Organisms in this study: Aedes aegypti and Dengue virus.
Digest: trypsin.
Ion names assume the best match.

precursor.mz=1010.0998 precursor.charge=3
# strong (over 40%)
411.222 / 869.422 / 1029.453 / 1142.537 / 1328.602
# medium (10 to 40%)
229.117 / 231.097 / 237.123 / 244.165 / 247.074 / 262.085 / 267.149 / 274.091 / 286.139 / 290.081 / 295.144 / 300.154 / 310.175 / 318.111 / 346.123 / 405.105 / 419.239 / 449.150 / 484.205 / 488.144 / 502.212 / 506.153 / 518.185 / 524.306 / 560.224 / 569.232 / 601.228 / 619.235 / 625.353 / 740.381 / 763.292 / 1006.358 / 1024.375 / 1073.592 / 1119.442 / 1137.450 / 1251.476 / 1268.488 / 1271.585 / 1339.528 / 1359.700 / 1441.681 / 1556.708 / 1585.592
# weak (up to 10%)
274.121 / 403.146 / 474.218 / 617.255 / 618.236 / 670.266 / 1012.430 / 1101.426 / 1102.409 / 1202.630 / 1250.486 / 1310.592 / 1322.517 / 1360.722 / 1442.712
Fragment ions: 229.117 int(DL) | 231.097 b2 | 247.074 int(MD) | 262.085 int(NM(ox)) | 274.121 int(LC(cam)) | 286.139 int(DLG) | 290.081 int(C(cam)E) | 300.154 int(LGE) | 310.175 y2 | 318.111 int(AMD) | 346.123 b3 | 403.146 b4 | 405.105 int(C(cam)ED) | 411.222 y3 | 449.150 int(MAMD) | 474.218 a5 | 484.205 b5-H2O | 502.212 b5 | 506.153 int(C(cam)EDT) | 524.306 y4 | 625.353 y5 | 740.381 y6 | 763.292 b7 | 869.422 y7 | 1006.358 b9-H2O | 1012.430 y8-NH3 | 1024.375 b9 | 1029.453 y8 | 1119.442 b10-H2O | 1137.450 b10 | 1142.537 y9 | 1250.486 b11-H2O | 1268.488 b11 | 1271.585 y10 | 1310.592 y11-H2O | 1328.602 y11 | 1339.528 b12 | 1441.681 y12 | 1556.708 y13 | 1585.592 b14
Candidate sequences:
1. TEDGVNM(ox)C(cam)TLMAMDLGELC(cam)EDTITYK at M+2 | tentative, 50%
2. TEDGVNM(ox)C(cam)TLMAMDLGELC(cam)EDTLTYK at M+2 | tentative, 50%
Observed mass: 3027.278 Da (M+2 peak)